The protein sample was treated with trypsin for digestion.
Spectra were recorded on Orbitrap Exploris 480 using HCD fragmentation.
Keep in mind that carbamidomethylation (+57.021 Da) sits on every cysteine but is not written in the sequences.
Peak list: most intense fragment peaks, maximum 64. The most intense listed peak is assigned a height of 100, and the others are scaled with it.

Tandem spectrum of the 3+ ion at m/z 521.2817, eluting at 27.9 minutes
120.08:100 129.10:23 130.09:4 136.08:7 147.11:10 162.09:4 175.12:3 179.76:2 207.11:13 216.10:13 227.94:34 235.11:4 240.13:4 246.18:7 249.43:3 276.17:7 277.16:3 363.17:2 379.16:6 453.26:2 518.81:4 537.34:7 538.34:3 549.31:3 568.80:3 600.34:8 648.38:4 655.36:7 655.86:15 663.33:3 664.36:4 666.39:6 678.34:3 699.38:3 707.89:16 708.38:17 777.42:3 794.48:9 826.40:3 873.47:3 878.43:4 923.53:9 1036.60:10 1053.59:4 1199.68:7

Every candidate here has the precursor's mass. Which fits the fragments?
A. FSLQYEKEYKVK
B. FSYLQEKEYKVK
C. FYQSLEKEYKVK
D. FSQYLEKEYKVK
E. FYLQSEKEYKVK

D
Matched b and y fragment ions: 9 for A, 9 for B, 9 for C, 14 for D and 7 for E.

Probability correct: 0.99
Matched peaks: 120.08 (imm. F), 129.10 (y1-H2O+), 130.09 (y1-NH3+), 136.08 (imm. Y), 147.11 (y1+), 207.11 (a2+), 216.10 (int SQ), 235.11 (b2+), 246.18 (y2+), 363.17 (b3+), 379.16 (int SQY), 453.26 (y7-H2O++), 518.81 (y8++), 537.34 (y4+), 549.31 (int KEYK), 600.34 (y9++), 648.38 (y5-H2O+), 655.36 (y10-H2O++), 655.86 (y10-NH3++), 664.36 (y10++), 666.39 (y5+), 699.38 (y11-NH3++), 707.89 (y11++), 708.38 (y11++ iso1), 794.48 (y6+), 878.43 (b7-H2O+), 923.53 (y7+), 1036.60 (y8+), 1199.68 (y9+)